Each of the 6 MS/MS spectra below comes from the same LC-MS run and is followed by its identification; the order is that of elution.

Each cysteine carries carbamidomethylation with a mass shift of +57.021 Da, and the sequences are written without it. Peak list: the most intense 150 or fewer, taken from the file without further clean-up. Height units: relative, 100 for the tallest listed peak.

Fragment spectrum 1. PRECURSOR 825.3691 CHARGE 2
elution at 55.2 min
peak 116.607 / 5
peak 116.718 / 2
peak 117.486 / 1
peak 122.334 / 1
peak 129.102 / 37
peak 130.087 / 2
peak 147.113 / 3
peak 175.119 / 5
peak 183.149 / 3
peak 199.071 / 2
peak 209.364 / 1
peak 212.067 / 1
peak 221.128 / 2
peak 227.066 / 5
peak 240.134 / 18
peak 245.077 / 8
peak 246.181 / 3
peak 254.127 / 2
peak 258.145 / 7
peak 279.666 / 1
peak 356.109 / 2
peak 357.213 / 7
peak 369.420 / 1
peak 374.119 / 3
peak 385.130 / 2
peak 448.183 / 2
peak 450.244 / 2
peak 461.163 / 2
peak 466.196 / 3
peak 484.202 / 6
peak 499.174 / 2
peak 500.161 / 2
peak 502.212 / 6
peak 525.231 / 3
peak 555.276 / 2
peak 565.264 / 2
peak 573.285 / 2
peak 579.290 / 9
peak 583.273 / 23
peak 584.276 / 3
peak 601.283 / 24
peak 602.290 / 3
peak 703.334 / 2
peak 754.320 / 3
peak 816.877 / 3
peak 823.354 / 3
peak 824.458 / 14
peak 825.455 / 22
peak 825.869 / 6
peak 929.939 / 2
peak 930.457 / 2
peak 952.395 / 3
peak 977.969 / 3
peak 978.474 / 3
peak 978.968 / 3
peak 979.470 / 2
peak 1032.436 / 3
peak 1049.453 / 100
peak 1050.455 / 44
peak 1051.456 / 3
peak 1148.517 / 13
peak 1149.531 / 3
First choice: EDEKVPEEDEFQR
Confidence: 99%
Formula: C69H104N18O29; Precursor error: +1.2 ppm; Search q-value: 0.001
Ions assigned:
y8 1049.45
y8 isotope 1050.46
b5 601.28
b5-H2O 583.27
internal-EK-H2O 240.13
y9 1148.52
y4 579.29
b2 245.08
internal-EK 258.15
internal-EKV 357.21
b4 502.21
b4-H2O 484.20
y1 175.12
b2-H2O 227.07
b5 isotope 602.29
b3 374.12
y8++ 525.23
y8 2nd isotope 1051.46
y7 952.40
y6 823.35
b5-H2O isotope 584.28
y8-NH3 1032.44
y11++ 703.33
y3 450.24
b3-H2O 356.11
a5 573.29

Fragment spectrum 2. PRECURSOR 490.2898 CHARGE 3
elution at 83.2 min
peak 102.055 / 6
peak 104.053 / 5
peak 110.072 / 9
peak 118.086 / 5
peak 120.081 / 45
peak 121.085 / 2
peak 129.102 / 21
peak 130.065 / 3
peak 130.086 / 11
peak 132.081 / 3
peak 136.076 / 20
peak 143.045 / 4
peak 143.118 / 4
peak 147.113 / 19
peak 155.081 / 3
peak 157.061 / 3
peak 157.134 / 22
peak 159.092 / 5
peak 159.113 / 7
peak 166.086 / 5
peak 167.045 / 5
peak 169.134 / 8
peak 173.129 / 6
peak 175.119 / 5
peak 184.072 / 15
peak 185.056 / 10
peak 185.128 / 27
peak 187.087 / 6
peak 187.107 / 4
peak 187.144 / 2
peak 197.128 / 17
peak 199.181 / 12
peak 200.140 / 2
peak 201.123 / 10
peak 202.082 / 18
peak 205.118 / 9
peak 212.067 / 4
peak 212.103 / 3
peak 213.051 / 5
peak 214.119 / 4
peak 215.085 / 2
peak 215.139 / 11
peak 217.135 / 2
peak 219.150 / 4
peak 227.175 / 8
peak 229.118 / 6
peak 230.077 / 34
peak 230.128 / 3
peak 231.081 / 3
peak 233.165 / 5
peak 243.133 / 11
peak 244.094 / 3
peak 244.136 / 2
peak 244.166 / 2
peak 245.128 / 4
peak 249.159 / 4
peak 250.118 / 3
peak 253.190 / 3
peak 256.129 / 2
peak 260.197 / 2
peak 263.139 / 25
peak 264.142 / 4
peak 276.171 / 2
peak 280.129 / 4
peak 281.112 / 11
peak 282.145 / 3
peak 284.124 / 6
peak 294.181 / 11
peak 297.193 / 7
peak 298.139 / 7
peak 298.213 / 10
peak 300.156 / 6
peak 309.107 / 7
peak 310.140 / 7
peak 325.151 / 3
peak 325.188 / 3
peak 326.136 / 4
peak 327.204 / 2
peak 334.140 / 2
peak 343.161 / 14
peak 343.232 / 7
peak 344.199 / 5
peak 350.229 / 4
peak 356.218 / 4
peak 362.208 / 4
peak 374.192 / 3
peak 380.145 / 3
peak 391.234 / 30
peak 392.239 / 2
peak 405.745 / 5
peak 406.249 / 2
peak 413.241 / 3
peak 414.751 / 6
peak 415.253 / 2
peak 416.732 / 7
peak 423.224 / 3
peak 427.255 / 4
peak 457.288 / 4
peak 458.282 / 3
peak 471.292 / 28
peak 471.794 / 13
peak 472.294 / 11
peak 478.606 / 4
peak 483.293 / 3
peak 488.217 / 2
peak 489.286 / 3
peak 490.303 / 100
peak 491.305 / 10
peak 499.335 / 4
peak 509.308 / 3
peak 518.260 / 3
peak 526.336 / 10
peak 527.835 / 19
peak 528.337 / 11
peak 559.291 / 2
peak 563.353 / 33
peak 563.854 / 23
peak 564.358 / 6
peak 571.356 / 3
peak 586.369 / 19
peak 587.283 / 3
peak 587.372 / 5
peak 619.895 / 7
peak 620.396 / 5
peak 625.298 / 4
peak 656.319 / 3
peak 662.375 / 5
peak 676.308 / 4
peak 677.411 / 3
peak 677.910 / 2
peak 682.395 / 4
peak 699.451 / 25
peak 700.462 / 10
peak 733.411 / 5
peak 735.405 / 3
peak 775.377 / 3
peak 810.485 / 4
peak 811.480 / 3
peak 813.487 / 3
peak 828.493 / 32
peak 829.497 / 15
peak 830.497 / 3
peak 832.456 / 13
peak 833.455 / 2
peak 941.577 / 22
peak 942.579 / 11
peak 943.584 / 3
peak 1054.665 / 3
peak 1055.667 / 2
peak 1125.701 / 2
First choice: NDIALLELSRPVK selected as M+1
Confidence: 99%
Formula: C65H114N18O20; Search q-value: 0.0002
Ions assigned:
b2 230.08
y10++ 563.35
y7 828.49
y8++ 471.29
y6 699.45
y10++ isotope 563.85
y8 941.58
y1-H2O 129.10
y1 147.11
y5 586.37
y9++ 527.84
a2 202.08
y7 isotope 829.50
b3 343.16
y8++ isotope 471.79
y8 isotope 942.58
y1-NH3 130.09
y8++ 2nd isotope 472.29
y9++ isotope 528.34
internal-IAL 298.21
y11++ 619.90
y3 343.23
Imm-E 102.06
internal-DIA 300.16
y10++ 2nd isotope 564.36
y7++ 414.75
y7-H2O++ 405.75
y11++ isotope 620.40
y5 isotope 587.37
b2-NH3 213.05
b3-NH3 326.14
internal-ALLE 427.26
y7-H2O 810.49
y6++ 350.23
b2-H2O 212.07
internal-LLE 356.22
y4 499.34
internal-DIAL 413.24
y7 2nd isotope 830.50
y12++ 677.41
y8 2nd isotope 943.58
y9 1054.67
b2 isotope 231.08
b3-H2O 325.15
y12++ isotope 677.91
y7++ isotope 415.25
y10 1125.70
y7-H2O++ isotope 406.25
y9 isotope 1055.67

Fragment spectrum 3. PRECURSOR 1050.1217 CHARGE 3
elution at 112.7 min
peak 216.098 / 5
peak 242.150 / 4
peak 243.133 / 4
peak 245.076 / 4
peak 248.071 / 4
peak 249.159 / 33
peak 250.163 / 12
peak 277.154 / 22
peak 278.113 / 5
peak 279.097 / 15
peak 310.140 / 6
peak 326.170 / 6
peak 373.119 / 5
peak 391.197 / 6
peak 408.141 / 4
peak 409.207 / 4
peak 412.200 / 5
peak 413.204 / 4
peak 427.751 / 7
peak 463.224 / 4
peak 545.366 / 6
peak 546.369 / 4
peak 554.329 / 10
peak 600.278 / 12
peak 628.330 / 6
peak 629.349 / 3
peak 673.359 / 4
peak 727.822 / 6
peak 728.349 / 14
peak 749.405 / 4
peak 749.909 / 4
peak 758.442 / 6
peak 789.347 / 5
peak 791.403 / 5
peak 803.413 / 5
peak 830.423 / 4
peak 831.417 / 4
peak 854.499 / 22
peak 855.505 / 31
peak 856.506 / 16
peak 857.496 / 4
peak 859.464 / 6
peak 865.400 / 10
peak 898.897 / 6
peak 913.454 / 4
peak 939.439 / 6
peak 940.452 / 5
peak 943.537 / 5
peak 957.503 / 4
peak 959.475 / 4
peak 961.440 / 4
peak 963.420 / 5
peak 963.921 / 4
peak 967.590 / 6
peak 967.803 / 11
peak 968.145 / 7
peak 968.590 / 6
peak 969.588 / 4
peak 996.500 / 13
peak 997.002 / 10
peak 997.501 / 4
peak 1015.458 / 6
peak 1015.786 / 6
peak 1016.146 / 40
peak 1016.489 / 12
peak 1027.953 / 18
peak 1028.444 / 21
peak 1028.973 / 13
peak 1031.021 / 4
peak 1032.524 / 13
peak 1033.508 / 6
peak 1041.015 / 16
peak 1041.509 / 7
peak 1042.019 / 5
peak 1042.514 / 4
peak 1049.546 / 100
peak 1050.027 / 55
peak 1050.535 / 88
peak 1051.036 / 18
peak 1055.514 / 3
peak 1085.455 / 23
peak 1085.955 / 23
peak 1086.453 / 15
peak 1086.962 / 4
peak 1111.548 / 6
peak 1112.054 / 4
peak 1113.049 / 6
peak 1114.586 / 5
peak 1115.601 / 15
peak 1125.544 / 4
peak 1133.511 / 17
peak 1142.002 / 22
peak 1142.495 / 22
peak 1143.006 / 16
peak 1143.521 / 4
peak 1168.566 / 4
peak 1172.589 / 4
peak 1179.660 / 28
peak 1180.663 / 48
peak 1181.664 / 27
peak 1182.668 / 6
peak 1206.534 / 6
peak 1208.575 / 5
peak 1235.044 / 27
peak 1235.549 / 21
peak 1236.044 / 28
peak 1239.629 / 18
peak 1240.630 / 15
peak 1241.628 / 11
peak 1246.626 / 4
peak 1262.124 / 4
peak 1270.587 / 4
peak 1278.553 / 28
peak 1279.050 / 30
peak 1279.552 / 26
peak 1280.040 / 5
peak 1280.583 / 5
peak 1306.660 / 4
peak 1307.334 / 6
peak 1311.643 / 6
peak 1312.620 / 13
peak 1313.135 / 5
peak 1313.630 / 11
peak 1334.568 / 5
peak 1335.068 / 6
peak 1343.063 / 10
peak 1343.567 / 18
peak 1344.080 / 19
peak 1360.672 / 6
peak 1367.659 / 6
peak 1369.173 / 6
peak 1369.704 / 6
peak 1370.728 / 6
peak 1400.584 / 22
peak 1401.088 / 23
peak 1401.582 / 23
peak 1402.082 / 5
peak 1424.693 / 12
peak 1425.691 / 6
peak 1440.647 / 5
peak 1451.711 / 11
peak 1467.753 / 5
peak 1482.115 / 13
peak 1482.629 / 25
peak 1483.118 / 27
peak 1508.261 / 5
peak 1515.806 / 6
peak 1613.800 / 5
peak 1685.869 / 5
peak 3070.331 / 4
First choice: AIYDESGEIDEENIDEDRDWTQYWR selected as M+1
Confidence: 99%
Formula: C136H191N35O52; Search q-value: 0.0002
Ions assigned:
y20++ isotope 1279.05
y20++ 1278.55
y19++ 2nd isotope 1236.04
y23++ 2nd isotope 1483.12
y19++ 1235.04
y20++ 2nd isotope 1279.55
y23++ isotope 1482.63
y16++ 1085.46
y22++ isotope 1401.09
y16++ isotope 1085.96
y22++ 2nd isotope 1401.58
y22++ 1400.58
y17++ isotope 1142.50
y17++ 1142.00
y19++ isotope 1235.55
y21++ 2nd isotope 1344.08
y21++ isotope 1343.57
y15++ 1027.95
y17++ 2nd isotope 1143.01
y16++ 2nd isotope 1086.45
y23++ 1482.12
y21++ 1343.06
y10++ 727.82
y13++ 898.90
y21-NH3++ isotope 1335.07
y18++ 1206.53
y6 939.44
y14++ 963.42
y21-NH3++ 1334.57
y22++ 3rd isotope 1402.08
b4 463.22
y14++ isotope 963.92
y16++ 3rd isotope 1086.96
internal-YDE 408.14

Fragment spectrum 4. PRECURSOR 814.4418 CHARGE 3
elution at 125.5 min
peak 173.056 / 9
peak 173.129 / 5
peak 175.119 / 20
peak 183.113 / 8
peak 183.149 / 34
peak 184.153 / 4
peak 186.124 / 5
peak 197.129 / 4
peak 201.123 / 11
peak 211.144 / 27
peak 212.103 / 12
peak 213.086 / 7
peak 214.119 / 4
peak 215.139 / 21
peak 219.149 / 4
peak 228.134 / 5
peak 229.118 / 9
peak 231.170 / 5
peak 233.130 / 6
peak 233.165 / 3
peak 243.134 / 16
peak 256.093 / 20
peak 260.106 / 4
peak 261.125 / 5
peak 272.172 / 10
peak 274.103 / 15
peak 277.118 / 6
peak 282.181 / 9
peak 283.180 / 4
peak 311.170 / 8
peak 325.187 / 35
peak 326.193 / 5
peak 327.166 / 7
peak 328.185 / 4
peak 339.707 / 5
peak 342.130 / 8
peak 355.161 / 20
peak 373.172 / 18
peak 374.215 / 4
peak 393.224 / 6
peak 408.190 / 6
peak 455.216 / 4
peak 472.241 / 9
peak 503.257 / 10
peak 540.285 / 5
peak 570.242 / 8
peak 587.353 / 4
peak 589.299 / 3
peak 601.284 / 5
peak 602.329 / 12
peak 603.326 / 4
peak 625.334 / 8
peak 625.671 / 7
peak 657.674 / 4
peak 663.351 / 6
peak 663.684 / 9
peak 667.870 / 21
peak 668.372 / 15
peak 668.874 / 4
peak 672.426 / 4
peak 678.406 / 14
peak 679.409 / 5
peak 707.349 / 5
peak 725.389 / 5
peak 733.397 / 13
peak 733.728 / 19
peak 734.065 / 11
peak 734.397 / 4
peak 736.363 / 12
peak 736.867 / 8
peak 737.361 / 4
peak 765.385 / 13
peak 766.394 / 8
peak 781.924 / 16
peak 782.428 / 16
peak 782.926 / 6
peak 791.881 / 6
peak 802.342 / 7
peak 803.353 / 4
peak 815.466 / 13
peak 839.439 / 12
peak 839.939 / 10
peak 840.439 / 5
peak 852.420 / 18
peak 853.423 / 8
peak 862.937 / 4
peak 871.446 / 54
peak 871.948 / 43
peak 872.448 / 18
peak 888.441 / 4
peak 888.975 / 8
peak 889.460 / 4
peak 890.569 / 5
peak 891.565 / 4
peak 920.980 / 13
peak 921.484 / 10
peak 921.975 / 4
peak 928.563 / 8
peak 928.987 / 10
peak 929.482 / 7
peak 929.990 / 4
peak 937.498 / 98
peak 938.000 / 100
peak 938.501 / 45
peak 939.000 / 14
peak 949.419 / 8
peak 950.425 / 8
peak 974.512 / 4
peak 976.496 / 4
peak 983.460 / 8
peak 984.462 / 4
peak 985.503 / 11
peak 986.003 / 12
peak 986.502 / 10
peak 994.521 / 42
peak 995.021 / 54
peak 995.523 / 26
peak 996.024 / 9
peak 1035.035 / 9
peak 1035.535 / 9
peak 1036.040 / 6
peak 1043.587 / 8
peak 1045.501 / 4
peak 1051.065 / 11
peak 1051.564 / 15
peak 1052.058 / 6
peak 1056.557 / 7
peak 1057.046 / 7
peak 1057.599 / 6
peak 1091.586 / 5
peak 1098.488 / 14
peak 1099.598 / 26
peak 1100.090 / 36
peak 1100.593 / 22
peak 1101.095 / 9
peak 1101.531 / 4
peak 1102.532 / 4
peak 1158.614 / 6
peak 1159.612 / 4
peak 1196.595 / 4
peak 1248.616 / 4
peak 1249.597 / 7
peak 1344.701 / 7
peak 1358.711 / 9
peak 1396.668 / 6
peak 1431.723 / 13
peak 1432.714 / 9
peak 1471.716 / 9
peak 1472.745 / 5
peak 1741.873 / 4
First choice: LEPLNPVDLDNWIKDYALRR selected as M+1
Confidence: 99%
Formula: C111H174N30O32; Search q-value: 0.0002
Ions assigned:
y15++ isotope 938.00
y15++ 937.50
y16++ isotope 995.02
y15++ 2nd isotope 938.50
y16++ 994.52
y18++ isotope 1100.09
internal-PLN 325.19
y16++ 2nd isotope 995.52
y18++ 1099.60
y18++ 2nd isotope 1100.59
a2 215.14
y10++ 667.87
y1 175.12
y18+++ isotope 733.73
y12++ 781.92
y12++ isotope 782.43
b2 243.13
y10++ isotope 668.37
y17++ isotope 1051.56
y15++ 3rd isotope 939.00
y5 678.41
y18+++ 733.40
y9-NH3++ 602.33
y13++ 839.44
y17++ 1051.07
y18+++ 2nd isotope 734.07
y15-NH3++ 928.99
y13++ isotope 839.94
y16++ 3rd isotope 996.02
y18++ 3rd isotope 1101.10
internal-NPV 311.17
y14++ 888.98
y15-NH3++ isotope 929.48
y17++ 2nd isotope 1052.06
y12++ 2nd isotope 782.93
y5 isotope 679.41
internal-PLN isotope 326.19
y11++ 725.39
y5++ 339.71
y13++ 2nd isotope 840.44
y10++ 2nd isotope 668.87
y18+++ 3rd isotope 734.40
y15-NH3++ 2nd isotope 929.99
internal-VDL 328.19
b9-NH3 974.51

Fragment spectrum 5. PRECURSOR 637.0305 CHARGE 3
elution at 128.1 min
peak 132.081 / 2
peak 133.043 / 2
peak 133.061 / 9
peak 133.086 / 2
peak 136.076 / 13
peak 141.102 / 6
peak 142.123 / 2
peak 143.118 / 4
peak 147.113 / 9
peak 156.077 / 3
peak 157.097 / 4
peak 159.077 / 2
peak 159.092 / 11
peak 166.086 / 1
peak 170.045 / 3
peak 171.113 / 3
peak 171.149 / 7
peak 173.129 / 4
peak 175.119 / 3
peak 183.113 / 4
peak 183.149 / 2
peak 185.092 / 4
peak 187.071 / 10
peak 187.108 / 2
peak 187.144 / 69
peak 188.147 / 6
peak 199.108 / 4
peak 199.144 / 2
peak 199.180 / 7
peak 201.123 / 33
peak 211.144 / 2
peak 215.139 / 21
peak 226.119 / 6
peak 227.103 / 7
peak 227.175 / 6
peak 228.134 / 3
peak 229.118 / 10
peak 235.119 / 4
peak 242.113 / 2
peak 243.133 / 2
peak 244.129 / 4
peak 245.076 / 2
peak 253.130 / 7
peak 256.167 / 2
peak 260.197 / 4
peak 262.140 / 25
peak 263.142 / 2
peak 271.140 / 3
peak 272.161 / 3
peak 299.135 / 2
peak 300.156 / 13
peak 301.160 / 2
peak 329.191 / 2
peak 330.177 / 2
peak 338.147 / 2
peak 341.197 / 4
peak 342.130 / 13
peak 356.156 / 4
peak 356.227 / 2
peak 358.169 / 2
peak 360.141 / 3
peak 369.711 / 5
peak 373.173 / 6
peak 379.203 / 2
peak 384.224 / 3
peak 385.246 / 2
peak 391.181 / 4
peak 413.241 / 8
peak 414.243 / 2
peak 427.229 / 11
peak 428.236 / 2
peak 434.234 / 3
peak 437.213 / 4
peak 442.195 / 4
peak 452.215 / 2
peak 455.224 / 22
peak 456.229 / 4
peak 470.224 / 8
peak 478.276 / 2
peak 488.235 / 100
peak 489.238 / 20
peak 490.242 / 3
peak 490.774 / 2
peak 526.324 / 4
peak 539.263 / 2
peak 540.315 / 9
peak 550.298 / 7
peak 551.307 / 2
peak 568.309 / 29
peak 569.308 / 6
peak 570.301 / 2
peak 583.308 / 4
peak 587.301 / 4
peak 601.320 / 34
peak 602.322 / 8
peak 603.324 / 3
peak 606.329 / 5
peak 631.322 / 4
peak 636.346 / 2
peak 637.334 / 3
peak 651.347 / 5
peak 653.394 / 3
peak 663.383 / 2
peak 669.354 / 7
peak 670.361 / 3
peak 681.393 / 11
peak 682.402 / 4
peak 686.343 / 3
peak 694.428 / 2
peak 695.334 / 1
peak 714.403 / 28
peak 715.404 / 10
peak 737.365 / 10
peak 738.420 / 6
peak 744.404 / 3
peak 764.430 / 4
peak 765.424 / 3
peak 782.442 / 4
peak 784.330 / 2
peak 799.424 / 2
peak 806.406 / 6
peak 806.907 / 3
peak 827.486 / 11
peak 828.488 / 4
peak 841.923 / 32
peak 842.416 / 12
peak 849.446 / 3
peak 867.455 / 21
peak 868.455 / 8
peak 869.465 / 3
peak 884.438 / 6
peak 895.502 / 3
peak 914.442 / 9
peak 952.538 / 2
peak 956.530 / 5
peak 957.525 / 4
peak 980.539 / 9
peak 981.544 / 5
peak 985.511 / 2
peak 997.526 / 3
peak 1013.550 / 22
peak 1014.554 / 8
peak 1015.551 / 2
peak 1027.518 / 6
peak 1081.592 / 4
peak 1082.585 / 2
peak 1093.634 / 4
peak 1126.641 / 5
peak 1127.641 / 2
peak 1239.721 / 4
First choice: TLPSGGGVLLGEILLPEDK selected as M+1
Confidence: 99%
Formula: C86H146N20O28; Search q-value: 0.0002
Ions assigned:
y4 488.24
a2 187.14
y5 601.32
y6 714.40
y2 262.14
internal-PSGGGV 455.22
y9 1013.55
b2 215.14
y4 isotope 489.24
internal-PED 342.13
internal-LGE 300.16
y7 827.49
y6 isotope 715.40
internal-GE 187.07
y1 147.11
y9 isotope 1014.55
y5 isotope 602.32
internal-LLGE 413.24
y4-H2O 470.22
internal-LL-CO 199.18
b8 669.35
internal-PE 227.10
internal-LL 227.18
y3-H2O 373.17
a2 isotope 188.15
b8-H2O 651.35
y8 956.53
y10 1126.64
b12 1081.59
b9 782.44
internal-PSGGGV isotope 456.23
internal-PSGGG 356.16
y7 isotope 828.49
b9-H2O 764.43
internal-LG-CO 143.12
internal-PE-CO 199.11
internal-GV 157.10
internal-PS 185.09
y2-H2O 244.13
y11 1239.72
y3 391.18
y8 isotope 957.53
y5-H2O 583.31
internal-GGGV 271.14
internal-LG 171.11
y4 2nd isotope 490.24
y5 2nd isotope 603.32
y18-NH3++ 895.50
b8 isotope 670.36
internal-GE-CO 159.08
b11 952.54
internal-LP-CO 183.15
internal-PSGG 299.14
internal-LLGE isotope 414.24
internal-LGE isotope 301.16
y2 isotope 263.14
y10 isotope 1127.64
y9 2nd isotope 1015.55
internal-EI 243.13
internal-PSG 242.11
internal-ED 245.08
internal-LP 211.14

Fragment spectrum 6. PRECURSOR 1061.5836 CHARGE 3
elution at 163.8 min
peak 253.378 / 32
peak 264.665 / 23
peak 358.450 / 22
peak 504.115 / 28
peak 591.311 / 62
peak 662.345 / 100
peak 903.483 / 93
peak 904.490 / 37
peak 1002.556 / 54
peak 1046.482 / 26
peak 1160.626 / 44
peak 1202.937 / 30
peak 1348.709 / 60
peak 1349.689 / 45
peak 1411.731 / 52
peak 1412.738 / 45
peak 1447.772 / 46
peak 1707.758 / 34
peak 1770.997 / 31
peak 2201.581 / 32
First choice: GTVTNILEENVLQPLLVSTSAVQLASETVR selected as M+1
Confidence: 90%
Formula: C138H237N37O48; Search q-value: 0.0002
Ions assigned:
y6 662.35
y8 903.48
y5 591.31
y13 1348.71
y9 1002.56
b13 1411.73
y14 1447.77
b13 isotope 1412.74
y11 1160.63
y8 isotope 904.49
y17 1771.00

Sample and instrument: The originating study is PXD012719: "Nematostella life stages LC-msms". Sample origin: Nematostella vectensis. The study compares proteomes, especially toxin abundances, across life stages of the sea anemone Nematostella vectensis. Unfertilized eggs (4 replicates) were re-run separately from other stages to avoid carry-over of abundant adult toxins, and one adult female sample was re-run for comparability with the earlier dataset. Digest: trypsin. Measured on Q Exactive (HCD).